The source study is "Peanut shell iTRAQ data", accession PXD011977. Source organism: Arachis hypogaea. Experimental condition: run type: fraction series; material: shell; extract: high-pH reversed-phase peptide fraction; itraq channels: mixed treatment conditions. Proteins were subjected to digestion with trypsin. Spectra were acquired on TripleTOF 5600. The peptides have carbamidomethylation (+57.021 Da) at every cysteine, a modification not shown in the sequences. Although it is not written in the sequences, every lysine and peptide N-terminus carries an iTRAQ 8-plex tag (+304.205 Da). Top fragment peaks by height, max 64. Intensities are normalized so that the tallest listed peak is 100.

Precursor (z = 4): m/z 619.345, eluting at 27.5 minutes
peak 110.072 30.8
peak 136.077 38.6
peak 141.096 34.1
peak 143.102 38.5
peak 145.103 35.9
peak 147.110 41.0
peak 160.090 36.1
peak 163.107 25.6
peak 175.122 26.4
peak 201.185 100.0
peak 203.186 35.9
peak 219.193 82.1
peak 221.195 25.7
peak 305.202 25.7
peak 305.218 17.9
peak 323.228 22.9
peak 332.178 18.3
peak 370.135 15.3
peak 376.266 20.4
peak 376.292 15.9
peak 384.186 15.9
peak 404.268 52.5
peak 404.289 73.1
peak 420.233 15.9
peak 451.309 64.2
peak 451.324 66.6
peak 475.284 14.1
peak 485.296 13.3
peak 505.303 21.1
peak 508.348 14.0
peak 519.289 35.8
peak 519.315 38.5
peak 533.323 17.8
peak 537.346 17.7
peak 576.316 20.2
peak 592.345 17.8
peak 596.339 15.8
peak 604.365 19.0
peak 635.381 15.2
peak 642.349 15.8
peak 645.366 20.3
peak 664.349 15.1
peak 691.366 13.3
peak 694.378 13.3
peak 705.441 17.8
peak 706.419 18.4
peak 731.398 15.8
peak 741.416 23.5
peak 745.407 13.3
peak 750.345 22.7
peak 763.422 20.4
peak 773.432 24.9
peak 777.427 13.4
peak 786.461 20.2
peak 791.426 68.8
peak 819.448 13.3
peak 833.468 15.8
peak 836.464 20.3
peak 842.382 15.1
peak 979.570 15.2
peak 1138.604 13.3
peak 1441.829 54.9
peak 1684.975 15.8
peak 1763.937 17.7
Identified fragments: {"imm Y": 136.077, "cleaved tag": 305.218, "a1": 376.292, "b1": 404.289, "y1": 451.324, "b2": 519.315, "y8 2+": 635.381, "b4-H2O": 645.366, "y11-NH3 2+": 777.427, "b5": 791.426, "y10": 1441.829, "b14": 1763.937}
Peptide: VN(deam)GSQIETAARPYAFIK (0.50)
Precursor neutral mass: 2473.351 Da